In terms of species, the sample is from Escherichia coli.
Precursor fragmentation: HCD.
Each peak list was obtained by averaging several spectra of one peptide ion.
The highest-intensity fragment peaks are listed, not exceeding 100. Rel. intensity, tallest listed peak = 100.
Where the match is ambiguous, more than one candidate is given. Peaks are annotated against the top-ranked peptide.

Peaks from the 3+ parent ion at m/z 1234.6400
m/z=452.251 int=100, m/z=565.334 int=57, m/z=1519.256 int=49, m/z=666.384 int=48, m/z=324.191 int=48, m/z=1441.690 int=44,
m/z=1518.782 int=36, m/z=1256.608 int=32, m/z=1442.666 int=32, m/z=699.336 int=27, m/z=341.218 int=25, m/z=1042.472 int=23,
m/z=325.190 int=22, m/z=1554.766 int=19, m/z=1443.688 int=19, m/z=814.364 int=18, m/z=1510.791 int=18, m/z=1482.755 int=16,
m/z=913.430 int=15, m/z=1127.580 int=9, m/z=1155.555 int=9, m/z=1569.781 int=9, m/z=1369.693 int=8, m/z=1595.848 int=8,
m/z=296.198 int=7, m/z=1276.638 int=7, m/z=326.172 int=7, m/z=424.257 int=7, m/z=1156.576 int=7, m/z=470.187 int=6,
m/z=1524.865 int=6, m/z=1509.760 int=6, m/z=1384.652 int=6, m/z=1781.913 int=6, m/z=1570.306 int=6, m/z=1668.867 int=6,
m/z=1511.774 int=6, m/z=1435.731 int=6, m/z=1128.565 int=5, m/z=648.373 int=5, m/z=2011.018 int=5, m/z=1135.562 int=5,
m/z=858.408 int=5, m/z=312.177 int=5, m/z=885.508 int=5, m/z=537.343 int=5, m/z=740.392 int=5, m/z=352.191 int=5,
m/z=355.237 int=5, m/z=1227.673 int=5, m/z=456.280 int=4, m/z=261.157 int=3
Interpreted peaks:
m/z 296.198: a3
m/z 312.177: y2
m/z 324.191: b3
m/z 325.190: b3 M+1
m/z 341.218: internal-VIQ
m/z 355.237: internal-IQL
m/z 424.257: a4
m/z 452.251: b4
m/z 456.280: internal-IQLT
m/z 470.187: internal-PQED
m/z 537.343: a5
m/z 565.334: b5
m/z 648.373: b6-H2O
m/z 666.384: b6
m/z 699.336: y5
m/z 814.364: y6
m/z 913.430: y7
m/z 1042.472: y8
m/z 1135.562: b10
m/z 1155.555: y9
m/z 1156.576: y9 M+1
m/z 1256.608: y10
m/z 1384.652: y11
m/z 1441.690: y12
m/z 1509.760: y26-H2O 2+
m/z 1518.782: y26 2+
m/z 1554.766: y13
Proposed sequence: Q[-17.0265]VIQLTPQEDESTLKVELLIGQTLEVDC[+57.0215]NLHR
How sure: probable
Molecular formula: C160H265N43O55S; Share of listed intensity explained: 70%; Bond coverage: 15 of 31; Species: Escherichia coli; Stretches of unproven order: Q1-I3, P7-D10, E11-L19, C28-L30, H31-R32